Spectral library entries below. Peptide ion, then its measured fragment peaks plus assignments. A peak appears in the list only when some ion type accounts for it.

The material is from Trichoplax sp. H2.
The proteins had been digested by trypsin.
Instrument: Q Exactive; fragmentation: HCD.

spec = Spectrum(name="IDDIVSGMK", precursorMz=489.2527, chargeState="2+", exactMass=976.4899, moz=np.array([72.081,84.081,86.097,129.102,130.086,147.112,201.123,229.118,261.126,344.146,422.206,521.276,749.384]), int=np.array([45.8,14.2,100.0,19.0,5.1,11.0,10.6,7.4,2.0,6.5,4.8,6.8,1.6]), annotation=["V immonium","K-NH3 immonium","L/I immonium","y1-H2O","y1-NH3","y1","a2","b2","y2-NH3","b3","y4","y5","y7"])
Conf.: 99%

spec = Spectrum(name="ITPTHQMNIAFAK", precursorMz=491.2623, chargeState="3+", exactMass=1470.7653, moz=np.array([110.071,120.081,129.102,130.086,147.113,157.133,185.128,187.144,200.139,201.123,215.139,218.150,239.113,365.218,367.169,436.254,530.276,580.798,629.325,663.379,922.471]), int=np.array([83.3,75.0,100.0,39.4,45.7,5.7,5.9,75.6,5.3,15.7,40.7,28.7,13.0,22.1,5.0,19.3,35.4,6.1,20.6,5.5,10.0]), annotation=["H immonium","F immonium","y1-H2O","y1-NH3","y1","int. IA-CO","int. IA","a2","y2-H2O","y2-NH3","b2","y2","int. TH","y3","int. THQ","y4","y9(2+)","y10(2+)","y11(2+)","y6","y8"])
Conf.: 99%

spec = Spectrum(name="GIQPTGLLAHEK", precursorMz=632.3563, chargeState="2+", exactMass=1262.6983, moz=np.array([101.071,102.055,110.071,129.102,130.087,143.118,147.113,171.112,299.171,413.212,483.276,484.250,538.295,538.795,767.439,868.481,965.538]), int=np.array([100.0,11.5,11.4,37.5,5.0,81.3,16.6,47.7,15.4,9.2,4.1,12.8,5.9,23.9,3.6,5.0,62.6]), annotation=["Q immonium","E immonium","H immonium","y1-H2O","y1-NH3","a2","y1","b2","b3","y3","y9(2+)","y4","y10-H2O(2+)","y10-NH3(2+)","y7","y8","y9"])
Conf.: 99%

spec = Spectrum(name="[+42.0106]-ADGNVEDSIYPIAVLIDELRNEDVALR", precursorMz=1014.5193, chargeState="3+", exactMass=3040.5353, moz=np.array([229.081,286.103,287.099,382.135,400.145,458.306,499.215,573.336,628.255,665.347,968.548,969.047,1050.078,1050.576,1106.616,1150.135,1199.144,1207.646,1214.647,1263.174,1263.660]), int=np.array([21.2,23.2,64.6,7.0,55.5,31.1,60.8,4.1,4.0,3.5,38.4,53.6,44.1,100.0,4.9,14.5,7.0,24.0,6.1,6.1,36.5]), annotation=["b2","b3","int. DGN","b4-H2O","b4","y4","b5","y5","b6","y11(2+)","y17(2+)","y17(2+) 13C","y18(2+)","y18(2+) 13C","y19(2+)","y20(2+)","y21-NH3(2+)","y21(2+)","y10","y22-H2O(2+)","y22-NH3(2+)"])
Conf.: 99%